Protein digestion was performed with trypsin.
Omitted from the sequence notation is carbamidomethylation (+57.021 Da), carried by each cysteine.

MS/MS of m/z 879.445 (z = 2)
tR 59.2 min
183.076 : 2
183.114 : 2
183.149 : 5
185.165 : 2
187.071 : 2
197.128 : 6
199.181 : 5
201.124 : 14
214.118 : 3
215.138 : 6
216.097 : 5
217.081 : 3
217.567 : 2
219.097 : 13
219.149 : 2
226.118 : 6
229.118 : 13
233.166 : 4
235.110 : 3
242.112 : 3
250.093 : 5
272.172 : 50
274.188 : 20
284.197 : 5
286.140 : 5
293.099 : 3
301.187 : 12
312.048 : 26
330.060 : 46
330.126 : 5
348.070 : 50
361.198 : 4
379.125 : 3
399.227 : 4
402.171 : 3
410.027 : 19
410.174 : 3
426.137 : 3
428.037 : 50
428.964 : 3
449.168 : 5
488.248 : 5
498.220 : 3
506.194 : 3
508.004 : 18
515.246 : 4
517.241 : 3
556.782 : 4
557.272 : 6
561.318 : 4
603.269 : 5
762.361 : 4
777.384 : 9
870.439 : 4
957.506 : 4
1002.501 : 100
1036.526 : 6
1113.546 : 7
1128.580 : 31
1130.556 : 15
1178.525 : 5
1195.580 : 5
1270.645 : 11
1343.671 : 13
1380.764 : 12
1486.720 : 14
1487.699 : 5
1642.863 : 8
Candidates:
#1 DFDALNILRPDSEPR, probable, 90%
Mods: none; Elemental formula: C76H120N22O26; Matched intensity: 16%; Bond coverage: 6 of 14
Fragment assignments: 272.17 is y2; 1486.72 is b13; 1380.76 is y12; 1270.65 is b11; 1642.86 is y14; 603.27 is y5; 488.25 is y4; 449.17 is b4; 870.44 is p-H2O++; 235.11 is a2